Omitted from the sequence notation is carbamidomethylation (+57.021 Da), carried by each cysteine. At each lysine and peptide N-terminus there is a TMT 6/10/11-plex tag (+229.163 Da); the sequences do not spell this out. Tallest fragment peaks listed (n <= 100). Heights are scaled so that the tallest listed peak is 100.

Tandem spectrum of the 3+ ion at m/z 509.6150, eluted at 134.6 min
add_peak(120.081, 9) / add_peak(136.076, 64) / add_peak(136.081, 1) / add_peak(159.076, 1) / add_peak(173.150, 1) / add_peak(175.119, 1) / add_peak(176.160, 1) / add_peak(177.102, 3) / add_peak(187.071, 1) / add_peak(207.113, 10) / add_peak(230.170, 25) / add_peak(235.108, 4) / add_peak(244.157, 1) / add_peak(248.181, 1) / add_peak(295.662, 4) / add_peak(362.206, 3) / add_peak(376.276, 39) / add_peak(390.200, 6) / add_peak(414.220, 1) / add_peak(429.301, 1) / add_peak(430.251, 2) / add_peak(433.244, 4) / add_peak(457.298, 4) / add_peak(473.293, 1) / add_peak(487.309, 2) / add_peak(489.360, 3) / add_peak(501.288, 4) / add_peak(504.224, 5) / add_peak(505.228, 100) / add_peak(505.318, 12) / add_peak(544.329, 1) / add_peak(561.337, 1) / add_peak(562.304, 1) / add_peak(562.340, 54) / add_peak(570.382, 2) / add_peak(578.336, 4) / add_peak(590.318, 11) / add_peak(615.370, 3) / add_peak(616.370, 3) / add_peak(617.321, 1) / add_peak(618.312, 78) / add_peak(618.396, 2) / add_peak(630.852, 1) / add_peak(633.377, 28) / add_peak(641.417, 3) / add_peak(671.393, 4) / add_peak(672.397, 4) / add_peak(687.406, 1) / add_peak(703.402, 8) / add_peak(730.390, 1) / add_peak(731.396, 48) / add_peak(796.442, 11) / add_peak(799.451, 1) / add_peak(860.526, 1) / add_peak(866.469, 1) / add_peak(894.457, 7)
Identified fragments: Imm-Y 136.08, internal GE-CO 159.08, internal GE 187.07, internal YA-CO 207.11, cleaved tag 230.17, internal YA 235.11, y2-H2O 2+ 244.16, a1 362.21, y1 376.28, b1 390.20, y2-H2O 487.31, b2 505.23, y2 505.32, y3-H2O 544.33, y3 562.34, a3 590.32, y4-H2O 615.37, b3 618.31, y4 633.38, a4 703.40, b4 731.40, y5 796.44, a5 866.47, b5 894.46
Candidate sequences:
* CDIIYAGEK	99%
PTMs: only the fixed ones
Precursor mass error: +1.0 ppm
Explained intensity: 87%
Bond coverage: 8 of 8
Source protein: Enoyl-CoA hydratase, mitochondrial (ECHS1, P30084)
Position in protein: 149-157
Order not shown by the fragments: none

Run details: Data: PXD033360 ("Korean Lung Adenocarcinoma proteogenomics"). The biological source of the sample is Homo sapiens. The protein sample was treated with trypsin for digestion. The instrument in this experiment was Q Exactive; ions were fragmented by HCD.